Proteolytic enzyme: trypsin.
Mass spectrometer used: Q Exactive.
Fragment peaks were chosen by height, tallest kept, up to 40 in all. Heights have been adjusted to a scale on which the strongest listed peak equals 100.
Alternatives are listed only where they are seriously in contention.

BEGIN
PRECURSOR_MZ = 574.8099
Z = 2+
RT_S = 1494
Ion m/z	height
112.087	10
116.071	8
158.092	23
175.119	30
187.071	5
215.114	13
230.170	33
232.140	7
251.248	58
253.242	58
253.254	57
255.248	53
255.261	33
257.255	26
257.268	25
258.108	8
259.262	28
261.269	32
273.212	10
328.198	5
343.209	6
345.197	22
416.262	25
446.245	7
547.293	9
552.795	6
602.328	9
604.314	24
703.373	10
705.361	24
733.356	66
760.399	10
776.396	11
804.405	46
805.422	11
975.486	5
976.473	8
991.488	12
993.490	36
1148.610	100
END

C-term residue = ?
R, arginine.

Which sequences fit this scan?
(tmt)-DTTGEALGR, confident, 99%

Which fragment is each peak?
175.119: y1+
232.140: y2+
416.262: y4+
602.328: y6+
703.373: y7+
345.197: b1+
446.245: b2+
547.293: b3+
604.314: b4+
733.356: b5+
158.092: y1-NH3+
215.114: y2-NH3+
328.198: y3-NH3+
705.361: a5+
1148.610: precursor+
258.108: int. GEA
112.087: immonium R-NH3
230.170: intact tag

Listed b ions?
b1, b2, b3, b4 and b5.

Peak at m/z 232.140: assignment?
m/z 232.140 is y2+: the last 2 residues (GR), charge 1+.

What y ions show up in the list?
y1, y2, y4, y6 and y7.

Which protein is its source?
Heat shock cognate protein 80 (KIW84_020137, A0A9D4Y8V2, Pisum sativum), residues 162 to 170.